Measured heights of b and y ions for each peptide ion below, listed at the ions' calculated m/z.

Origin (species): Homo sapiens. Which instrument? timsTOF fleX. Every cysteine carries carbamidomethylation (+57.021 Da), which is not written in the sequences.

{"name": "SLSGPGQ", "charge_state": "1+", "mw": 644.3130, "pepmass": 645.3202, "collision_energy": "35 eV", "ions": {"301.151": [58, "y3"], "358.172": [35, "y4"], "442.230": [22, "b5"], "445.204": [100, "y5"], "499.251": [40, "b6"], "558.288": [17, "y6"]}}

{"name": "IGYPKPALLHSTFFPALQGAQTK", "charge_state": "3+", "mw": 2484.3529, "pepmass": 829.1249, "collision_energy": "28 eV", "ions": {"504.278": [100, "y5"], "545.824": [82, "b10^2"], "632.336": [66, "y6"], "698.367": [80, "y13^2"], "786.932": [93, "b14^2"], "913.510": [57, "y9"], "953.582": [71, "b9"], "1060.579": [47, "y10"]}}

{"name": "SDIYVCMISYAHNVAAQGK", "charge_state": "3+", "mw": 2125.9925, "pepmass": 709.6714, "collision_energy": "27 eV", "ions": {"203.066": [40, "b2"], "316.150": [43, "b3"], "403.230": [41, "y4"], "412.722": [16, "y8^2"], "479.214": [31, "b4"], "529.773": [61, "y10^2"], "573.289": [54, "y11^2"], "573.336": [24, "y6"], "578.282": [65, "b5"], "629.831": [36, "y12^2"], "687.378": [10, "y7"], "695.351": [39, "y13^2"], "738.313": [17, "b6"], "775.366": [100, "y14^2"], "824.437": [10, "y8"], "824.900": [46, "y15^2"], "906.432": [37, "y16^2"], "962.974": [30, "y17^2"], "982.437": [14, "b8"], "1020.487": [28, "y18^2"], "1058.538": [33, "y10"], "1069.469": [24, "b9"], "1145.570": [31, "y11"]}}

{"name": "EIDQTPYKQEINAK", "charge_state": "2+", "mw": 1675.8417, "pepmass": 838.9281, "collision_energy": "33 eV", "ions": {"445.277": [100, "y4"], "587.267": [57, "b5"], "702.378": [40, "y6"], "830.473": [55, "y7"], "1090.589": [23, "y9"]}}

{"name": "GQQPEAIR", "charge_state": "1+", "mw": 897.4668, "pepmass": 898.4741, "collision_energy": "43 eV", "ions": {"288.203": [73, "y2"], "359.240": [100, "y3"], "585.336": [62, "y5"], "611.278": [18, "b6"], "724.362": [8, "b7"], "841.453": [75, "y7"]}}

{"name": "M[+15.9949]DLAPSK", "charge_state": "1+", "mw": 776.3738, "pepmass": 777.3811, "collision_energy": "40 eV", "ions": {"263.070": [27, "b2"], "331.198": [45, "y3"], "376.154": [100, "b3"], "402.235": [68, "y4"], "447.191": [45, "b4"], "515.319": [37, "y5"], "544.244": [43, "b5"], "631.276": [47, "b6"]}}

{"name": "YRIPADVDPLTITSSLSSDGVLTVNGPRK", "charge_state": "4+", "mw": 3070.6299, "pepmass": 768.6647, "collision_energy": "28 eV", "ions": {"465.738": [5, "b8^2"], "514.264": [100, "b9^2"], "571.331": [22, "y5"], "621.330": [72, "b11^2"], "621.844": [41, "y12^2"], "665.360": [47, "y13^2"], "677.872": [23, "b12^2"], "716.373": [56, "b6"], "721.902": [28, "y14^2"], "728.396": [36, "b13^2"], "765.418": [52, "y15^2"], "771.447": [25, "y7"], "771.912": [29, "b14^2"], "808.934": [59, "y16^2"], "815.428": [17, "b15^2"], "815.441": [31, "b7"], "859.458": [52, "y17^2"], "884.531": [25, "y8"], "916.000": [62, "y18^2"], "930.468": [45, "b8"], "966.523": [33, "y19^2"], "983.600": [20, "y9"], "1023.065": [30, "y20^2"], "1071.592": [10, "y21^2"], "1129.105": [52, "y22^2"], "1140.605": [29, "b10"], "1242.680": [11, "y12"], "1329.712": [31, "y13"]}}

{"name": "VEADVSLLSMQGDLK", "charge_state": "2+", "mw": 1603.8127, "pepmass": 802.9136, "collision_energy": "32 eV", "ions": {"229.118": [51, "b2"], "260.197": [96, "y2"], "375.224": [83, "y3"], "415.182": [80, "b4"], "432.245": [49, "y4"], "514.251": [70, "b5"], "560.304": [49, "y5"], "601.283": [72, "b6"], "691.344": [51, "y6"], "714.367": [73, "b7"], "778.376": [55, "y7"], "827.451": [33, "b8"], "891.460": [100, "y8"], "914.483": [96, "b9"], "1004.544": [40, "y9"], "1091.577": [41, "y10"], "1190.645": [11, "y11"], "1305.672": [33, "y12"], "1376.709": [32, "y13"], "1458.714": [27, "b14"]}}